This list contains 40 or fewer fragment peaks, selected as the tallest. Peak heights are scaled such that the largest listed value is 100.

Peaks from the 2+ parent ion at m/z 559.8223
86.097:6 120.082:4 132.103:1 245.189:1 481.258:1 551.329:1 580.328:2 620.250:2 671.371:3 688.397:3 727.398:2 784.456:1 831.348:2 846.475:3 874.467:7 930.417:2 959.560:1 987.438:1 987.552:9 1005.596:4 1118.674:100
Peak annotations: y1 +L at 132.103; y2 +L at 245.189; b4 at 481.258; b5 +V at 580.328; b6 +F at 727.398; b7 +F at 874.467; b8 +L at 987.552; a7 at 846.475; a8 at 959.560; immonium L/I at 86.097; immonium F at 120.082
ID: KTNHVFFLL (very high)
Elemental formula: C55H83N13O12 | Calculated monoisotopic mass: 1117.6284 Da | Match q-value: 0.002 | From protein: Acyl-CoA 6-desaturase (FADS2, O95864) | Position in protein: 127-135 | Order not shown by the fragments: K1-H4

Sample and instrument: Sample organism: Homo sapiens. Sample details: run type: fraction series; strain: SK-N-MC expressing HLA-A*02:01; material: cells; health: Ewing sarcoma; treatment: untreated; extract: HLA class I peptides (bb7.2 immunoprecipitation); fraction: 1. Peptides analyzed as is, no protease digest. The instrument used was Orbitrap Fusion.